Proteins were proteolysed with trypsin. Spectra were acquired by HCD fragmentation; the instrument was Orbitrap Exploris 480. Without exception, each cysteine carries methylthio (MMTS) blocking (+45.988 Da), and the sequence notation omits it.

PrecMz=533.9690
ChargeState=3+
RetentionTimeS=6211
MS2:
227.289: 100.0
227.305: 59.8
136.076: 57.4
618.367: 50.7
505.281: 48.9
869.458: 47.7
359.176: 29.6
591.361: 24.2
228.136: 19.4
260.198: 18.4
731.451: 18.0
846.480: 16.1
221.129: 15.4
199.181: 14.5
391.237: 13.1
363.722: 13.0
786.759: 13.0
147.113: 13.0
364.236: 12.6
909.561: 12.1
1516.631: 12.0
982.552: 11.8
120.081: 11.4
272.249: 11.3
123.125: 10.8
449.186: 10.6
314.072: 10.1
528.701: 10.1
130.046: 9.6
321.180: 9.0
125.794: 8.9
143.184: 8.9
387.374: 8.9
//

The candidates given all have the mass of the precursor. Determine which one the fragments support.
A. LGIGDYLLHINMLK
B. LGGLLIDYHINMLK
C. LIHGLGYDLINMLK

Answer: C

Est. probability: 0.99
Interpreted peaks: y1 at 147.113, y2 at 260.198, y3 at 391.237, y4 at 505.281, y5 at 618.367, y6 at 731.451, y7 at 846.480, b3 at 364.236, b6 at 591.361, b8 at 869.458, a2 at 199.181, internal IN at 228.136, internal INM at 359.176, Imm-Y at 136.076